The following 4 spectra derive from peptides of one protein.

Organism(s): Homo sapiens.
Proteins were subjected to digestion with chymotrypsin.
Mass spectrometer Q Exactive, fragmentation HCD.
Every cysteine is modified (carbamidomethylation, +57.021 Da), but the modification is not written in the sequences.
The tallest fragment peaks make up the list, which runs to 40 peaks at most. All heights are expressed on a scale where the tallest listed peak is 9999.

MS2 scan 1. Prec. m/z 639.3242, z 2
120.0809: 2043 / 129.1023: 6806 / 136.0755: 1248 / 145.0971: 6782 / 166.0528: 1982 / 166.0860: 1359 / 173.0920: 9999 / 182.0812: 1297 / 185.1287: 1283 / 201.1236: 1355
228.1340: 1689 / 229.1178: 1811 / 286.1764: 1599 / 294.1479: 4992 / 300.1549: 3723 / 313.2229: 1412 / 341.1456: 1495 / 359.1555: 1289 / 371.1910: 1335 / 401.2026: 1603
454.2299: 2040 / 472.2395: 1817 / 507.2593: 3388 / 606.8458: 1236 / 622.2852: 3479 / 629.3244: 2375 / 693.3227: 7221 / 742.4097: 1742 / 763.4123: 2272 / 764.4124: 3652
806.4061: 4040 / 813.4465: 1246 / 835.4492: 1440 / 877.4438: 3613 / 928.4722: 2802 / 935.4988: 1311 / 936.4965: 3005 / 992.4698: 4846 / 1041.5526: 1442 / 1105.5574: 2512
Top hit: TALDALADGGVKM(ox) - 0.99
Peak annotations:
m/z 145.0971: a2
m/z 166.0528: y1
m/z 173.0920: b2
m/z 185.1287: internal AL
m/z 201.1236: internal LD-28
m/z 229.1178: internal LD
m/z 286.1764: b3
m/z 294.1479: y2
m/z 300.1549: internal ALD
m/z 371.1910: internal ALDA
m/z 401.2026: b4
m/z 454.2299: b5-18
m/z 472.2395: b5
m/z 507.2593: y5
m/z 622.2852: y6
m/z 629.3244: y7-64
m/z 693.3227: y7
m/z 742.4097: y8-64
m/z 806.4061: y8
m/z 813.4465: y9-64
m/z 877.4438: y9
m/z 928.4722: y10-64
m/z 992.4698: y10
m/z 1041.5526: y11-64
m/z 1105.5574: y11

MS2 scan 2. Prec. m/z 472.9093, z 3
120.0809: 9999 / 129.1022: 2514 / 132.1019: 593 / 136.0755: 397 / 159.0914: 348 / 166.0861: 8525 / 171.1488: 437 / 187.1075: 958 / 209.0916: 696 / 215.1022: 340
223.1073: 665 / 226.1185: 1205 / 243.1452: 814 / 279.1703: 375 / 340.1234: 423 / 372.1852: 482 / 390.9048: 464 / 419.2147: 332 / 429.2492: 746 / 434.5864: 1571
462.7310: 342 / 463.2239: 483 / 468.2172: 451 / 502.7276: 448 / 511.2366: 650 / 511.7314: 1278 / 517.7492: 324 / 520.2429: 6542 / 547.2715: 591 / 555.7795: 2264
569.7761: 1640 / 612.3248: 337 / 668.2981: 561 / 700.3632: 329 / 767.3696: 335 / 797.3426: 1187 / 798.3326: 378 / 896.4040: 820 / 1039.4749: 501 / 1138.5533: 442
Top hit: NKETVQHSDVLF - 0.99
Peak annotations:
m/z 120.0809: imm. F
m/z 166.0861: y1
m/z 187.1075: internal DV-28
m/z 215.1022: internal DV
m/z 226.1185: b2-17
m/z 243.1452: b2
m/z 279.1703: y2
m/z 340.1234: internal HSD
m/z 372.1852: b3
m/z 419.2147: b7^2+
m/z 462.7310: b8^2+
m/z 511.2366: b9-18^2+
m/z 511.7314: b9-17^2+
m/z 520.2429: b9^2+
m/z 569.7761: b10^2+
m/z 700.3632: b6
m/z 1039.4749: b9
m/z 1138.5533: b10

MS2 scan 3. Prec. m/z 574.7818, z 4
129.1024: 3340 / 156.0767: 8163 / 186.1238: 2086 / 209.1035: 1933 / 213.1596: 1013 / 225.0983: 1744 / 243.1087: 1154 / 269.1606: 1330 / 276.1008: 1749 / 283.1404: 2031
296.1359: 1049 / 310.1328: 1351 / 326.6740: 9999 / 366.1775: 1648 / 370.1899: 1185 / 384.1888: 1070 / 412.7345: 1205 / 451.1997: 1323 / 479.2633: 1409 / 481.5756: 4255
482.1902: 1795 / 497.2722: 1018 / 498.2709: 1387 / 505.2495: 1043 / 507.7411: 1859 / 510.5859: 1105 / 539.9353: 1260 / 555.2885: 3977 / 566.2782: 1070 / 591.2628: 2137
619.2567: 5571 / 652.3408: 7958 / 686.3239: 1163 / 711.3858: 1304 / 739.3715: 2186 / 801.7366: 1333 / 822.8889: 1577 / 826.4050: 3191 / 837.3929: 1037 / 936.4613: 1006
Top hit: HSEQHPGQLKDNVSSPGGATIH - 0.99
Peak annotations:
m/z 156.0767: y1
m/z 225.0983: b2
m/z 269.1606: y2
m/z 283.1404: internal PGQ
m/z 310.1328: b5^2+
m/z 326.6740: y7^2+
m/z 370.1899: y8^2+
m/z 384.1888: internal PGGAT
m/z 451.1997: b8^2+
m/z 497.2722: internal PGGATI
m/z 498.2709: y5
m/z 507.7411: b9^2+
m/z 555.2885: y6
m/z 591.2628: a5
m/z 619.2567: b5
m/z 652.3408: y7
m/z 686.3239: b12^2+
m/z 739.3715: y8
m/z 822.8889: b15^2+
m/z 826.4050: y9

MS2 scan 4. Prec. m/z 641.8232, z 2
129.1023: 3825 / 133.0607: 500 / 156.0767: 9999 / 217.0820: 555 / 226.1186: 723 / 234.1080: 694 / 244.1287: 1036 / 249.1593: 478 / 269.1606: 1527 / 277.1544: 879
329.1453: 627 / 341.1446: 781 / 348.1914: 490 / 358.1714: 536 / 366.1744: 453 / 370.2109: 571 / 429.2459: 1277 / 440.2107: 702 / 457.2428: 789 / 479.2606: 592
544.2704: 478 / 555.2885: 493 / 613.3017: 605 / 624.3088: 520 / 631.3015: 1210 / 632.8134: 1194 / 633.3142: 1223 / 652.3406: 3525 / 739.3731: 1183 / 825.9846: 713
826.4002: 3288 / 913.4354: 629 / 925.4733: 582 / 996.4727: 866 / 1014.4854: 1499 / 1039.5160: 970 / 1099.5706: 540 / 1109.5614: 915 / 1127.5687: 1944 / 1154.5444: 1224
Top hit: KDNVSSPGGATIH - 0.99
Peak annotations:
m/z 156.0767: y1
m/z 226.1186: b2-18
m/z 244.1287: b2
m/z 269.1606: y2
m/z 329.1453: internal DNV
m/z 341.1446: b3-17
m/z 358.1714: b3
m/z 370.2109: y3
m/z 429.2459: a4
m/z 440.2107: b4-17
m/z 457.2428: b4
m/z 544.2704: b5
m/z 555.2885: y6
m/z 631.3015: b6
m/z 632.8134: precursor-18^2+
m/z 633.3142: precursor-17^2+
m/z 652.3406: y7
m/z 739.3731: y8
m/z 826.4002: y9
m/z 913.4354: b10
m/z 925.4733: y10
m/z 996.4727: b11-18
m/z 1014.4854: b11
m/z 1039.5160: y11
m/z 1099.5706: a12
m/z 1109.5614: b12-18
m/z 1127.5687: b12
m/z 1154.5444: y12

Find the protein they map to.
Pyrroline-5-carboxylate reductase 1, mitochondrial (PYCR1, P32322).

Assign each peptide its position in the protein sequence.
NKETVQHSDVLF (56-67), TALDALADGGVKM (183-195), HSEQHPGQLKDNVSSPGGATIH (219-240), KDNVSSPGGATIH (228-240).

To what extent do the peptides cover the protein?
Sequence coverage is 15% (47 of 319 residues).